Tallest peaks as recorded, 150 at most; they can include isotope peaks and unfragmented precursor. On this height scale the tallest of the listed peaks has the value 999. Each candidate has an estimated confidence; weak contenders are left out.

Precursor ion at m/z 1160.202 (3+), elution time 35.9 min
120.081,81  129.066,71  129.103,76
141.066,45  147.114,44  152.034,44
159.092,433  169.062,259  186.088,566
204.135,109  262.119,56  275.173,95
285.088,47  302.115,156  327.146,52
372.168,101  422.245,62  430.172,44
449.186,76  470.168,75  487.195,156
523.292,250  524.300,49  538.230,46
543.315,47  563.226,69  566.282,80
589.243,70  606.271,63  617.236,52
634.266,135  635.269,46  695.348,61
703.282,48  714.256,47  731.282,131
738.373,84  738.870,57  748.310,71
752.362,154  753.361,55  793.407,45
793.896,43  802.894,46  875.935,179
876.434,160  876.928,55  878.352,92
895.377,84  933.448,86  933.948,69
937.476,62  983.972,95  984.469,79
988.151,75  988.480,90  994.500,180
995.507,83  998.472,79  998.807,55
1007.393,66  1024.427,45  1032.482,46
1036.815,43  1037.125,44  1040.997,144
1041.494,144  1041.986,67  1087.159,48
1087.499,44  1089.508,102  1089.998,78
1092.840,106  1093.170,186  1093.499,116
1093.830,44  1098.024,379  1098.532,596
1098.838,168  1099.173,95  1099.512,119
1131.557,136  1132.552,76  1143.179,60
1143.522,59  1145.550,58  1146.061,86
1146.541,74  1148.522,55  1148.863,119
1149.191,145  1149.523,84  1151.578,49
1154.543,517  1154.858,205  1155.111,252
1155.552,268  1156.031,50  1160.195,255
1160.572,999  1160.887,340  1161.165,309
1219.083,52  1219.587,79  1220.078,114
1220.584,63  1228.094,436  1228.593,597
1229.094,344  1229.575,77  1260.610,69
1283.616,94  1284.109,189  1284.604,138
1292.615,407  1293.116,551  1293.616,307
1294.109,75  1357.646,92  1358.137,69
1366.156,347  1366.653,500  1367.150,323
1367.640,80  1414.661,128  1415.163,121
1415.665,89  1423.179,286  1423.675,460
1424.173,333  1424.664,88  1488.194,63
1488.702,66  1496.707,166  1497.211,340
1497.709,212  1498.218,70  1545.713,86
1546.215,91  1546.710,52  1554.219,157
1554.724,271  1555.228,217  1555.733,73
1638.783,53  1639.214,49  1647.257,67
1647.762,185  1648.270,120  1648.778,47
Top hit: GQWDFNFEFLNNTDFQSKEHGGKGGDTFAGK, 0.99
Monoisotopic mass: 3477.5650 Da; Explained intensity: 75%; Cleavages seen: 25 of 30; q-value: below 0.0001; Protein: Porin (DVU_0799, Q72DY0); Residues: 30-60; Protein's organism: Nitratidesulfovibrio vulgaris; Residues whose order the peaks leave open: G1-Q2, F15-Q16, S17-K18, G22-K23, G25-D26
Peaks accounted for: 120.08 imm(F); 129.07 int. AG; 129.10 y1-18; 147.11 y1; 159.09 imm(W); 169.06 b2-17; 186.09 b2; 204.14 y2; 262.12 int. FN; 275.17 y3; 302.12 int. WD; 372.17 b3; 422.25 y4; 430.17 int. QWD; 449.19 int. WDF; 470.17 b4-17; 487.20 b4; 523.29 y5; 524.30 y5 M+1; 538.23 int. FNFE; 563.23 int. WDFN; 566.28 y12(2+); 606.27 a5; 617.24 b5-17; 634.27 b5; 635.27 b5 M+1; 695.35 y7; 731.28 b6-17; 738.37 y15(2+); 738.87 y15(2+) M+1; 748.31 b6; 752.36 y8; 753.36 y8 M+1; 793.41 y16-18(2+); 793.90 y16-17(2+); 875.94 y17(2+); 876.43 y17(2+) M+1; 876.93 y17(2+) M+2; 878.35 b7-17; 895.38 b7; 933.45 y18(2+); 933.95 y18(2+) M+1; 937.48 y10; 983.97 y19(2+); 984.47 y19(2+) M+1; 994.50 y11; 995.51 y11 M+1; 1007.39 b8-17; 1024.43 b8; 1032.48 y20-17(2+); 1041.00 y20(2+); 1041.49 y20(2+) M+1; 1089.51 y21-17(2+); 1098.02 y21(2+); 1098.53 y21(2+) M+1; 1131.56 y12; 1132.55 y12 M+1; 1145.55 y22-18(2+); 1146.06 y22-18(2+) M+1; 1154.54 y22(2+); 1160.20 prec(3+); 1219.08 y23-18(2+); 1219.59 y23-18(2+) M+1; 1228.09 y23(2+); 1228.59 y23(2+) M+1; 1229.09 y23(2+) M+2; 1260.61 y13; 1283.62 y24-18(2+); 1284.11 y24-17(2+); 1284.60 y24-17(2+) M+1; 1292.62 y24(2+); 1293.12 y24(2+) M+1; 1293.62 y24(2+) M+2; 1294.11 y24(2+) M+3; 1357.65 y25-17(2+); 1358.14 y25-17(2+) M+1; 1366.16 y25(2+); 1366.65 y25(2+) M+1; 1367.15 y25(2+) M+2; 1367.64 y25(2+) M+3; 1414.66 y26-17(2+); 1415.16 y26-17(2+) M+1; 1415.67 y26-17(2+) M+2; 1423.18 y26(2+); 1423.68 y26(2+) M+1; 1424.17 y26(2+) M+2; 1424.66 y26(2+) M+3; 1488.19 y27-17(2+); 1488.70 y27-17(2+) M+1; 1496.71 y27(2+); 1497.21 y27(2+) M+1; 1497.71 y27(2+) M+2; 1498.22 y27(2+) M+3; 1545.71 y28-17(2+); 1546.22 y28-17(2+) M+1; 1546.71 y28-17(2+) M+2; 1554.22 y28(2+); 1554.72 y28(2+) M+1; 1555.23 y28(2+) M+2; 1555.73 y28(2+) M+3; 1647.26 y29(2+); 1647.76 y29(2+) M+1; 1648.27 y29(2+) M+2; 1648.78 y29(2+) M+3

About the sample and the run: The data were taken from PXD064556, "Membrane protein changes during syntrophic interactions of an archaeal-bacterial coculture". Organisms in this study: Nitratidesulfovibrio vulgaris str. Hildenborough and Methanococcus maripaludis S2. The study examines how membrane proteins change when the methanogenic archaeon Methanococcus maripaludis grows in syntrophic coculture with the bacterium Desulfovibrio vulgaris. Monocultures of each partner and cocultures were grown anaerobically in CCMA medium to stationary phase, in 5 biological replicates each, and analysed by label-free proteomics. The digesting enzyme was trypsin. The instrument in this experiment was Orbitrap Exploris 480; ions were fragmented by HCD.